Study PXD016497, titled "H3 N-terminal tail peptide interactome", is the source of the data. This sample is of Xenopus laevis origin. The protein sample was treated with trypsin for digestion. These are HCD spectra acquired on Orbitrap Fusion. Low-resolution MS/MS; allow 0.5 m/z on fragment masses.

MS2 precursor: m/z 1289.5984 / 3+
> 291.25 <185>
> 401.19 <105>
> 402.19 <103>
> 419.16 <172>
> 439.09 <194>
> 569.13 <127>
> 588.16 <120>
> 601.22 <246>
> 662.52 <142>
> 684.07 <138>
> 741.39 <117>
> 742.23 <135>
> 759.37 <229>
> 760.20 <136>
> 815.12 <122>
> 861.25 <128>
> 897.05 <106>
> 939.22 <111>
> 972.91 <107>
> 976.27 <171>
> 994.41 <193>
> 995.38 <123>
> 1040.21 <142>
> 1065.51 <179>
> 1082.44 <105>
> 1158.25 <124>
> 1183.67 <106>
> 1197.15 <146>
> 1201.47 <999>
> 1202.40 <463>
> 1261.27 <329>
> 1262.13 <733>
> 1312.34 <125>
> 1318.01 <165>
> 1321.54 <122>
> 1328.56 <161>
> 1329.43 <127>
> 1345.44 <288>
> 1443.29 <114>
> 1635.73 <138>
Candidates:
1) ATEVEQTPAESMAPPEDALELEAQQPQDLDDVQSGK [90%]
Modified residues: none
Formula: C161H256N42O66S
Calculated monoisotopic mass: 3865.7688 Da
Matched intensity: 48%
Cleavages seen: 8 of 35
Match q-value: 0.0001
Identified fragments:
- y3, 291.25
- b4, 401.19
- y4, 419.16
- y11++, 601.22
- b7-NH3, 742.23
- b7, 759.37
- b7 isotope, 760.20
- y8, 861.25
- y9, 976.27
- y11, 1201.47
- y11 isotope, 1202.40
- y23++, 1261.27
- b13-NH3, 1328.56
- b13, 1345.44